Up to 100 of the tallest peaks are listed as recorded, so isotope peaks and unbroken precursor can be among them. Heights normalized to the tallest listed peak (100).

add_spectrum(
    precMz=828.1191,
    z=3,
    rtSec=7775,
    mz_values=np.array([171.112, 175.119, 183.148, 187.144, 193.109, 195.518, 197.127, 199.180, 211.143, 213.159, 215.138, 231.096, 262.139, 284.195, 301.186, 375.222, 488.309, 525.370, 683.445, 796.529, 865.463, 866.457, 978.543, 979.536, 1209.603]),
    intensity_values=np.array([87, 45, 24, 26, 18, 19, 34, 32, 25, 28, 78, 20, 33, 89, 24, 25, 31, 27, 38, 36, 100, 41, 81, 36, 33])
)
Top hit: KVALITGITGQDGSYLTEFLLDK (highly likely)
Chemical formula: C113H184N26O36; Calculated monoisotopic mass: 2481.3367 Da; Explained intensity: 71%; Bonds covered: 8 of 22
Fragment matches:
171.112: int(VA)
187.144: int(IT-CO)
197.127: int(IT-H2O)
211.143: b2-NH3
215.138: int(IT)
231.096: int(TE)
262.139: y2
284.195: int(VAL)
375.222: y3
488.309: y4
525.370: b5
683.445: b7
796.529: b8
865.463: y7
978.543: y8

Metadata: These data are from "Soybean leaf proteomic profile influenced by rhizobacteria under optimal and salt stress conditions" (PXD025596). Biological source: Glycine max. Peptides were generated by digestion with trypsin. Acquisition instrument: Q Exactive HF.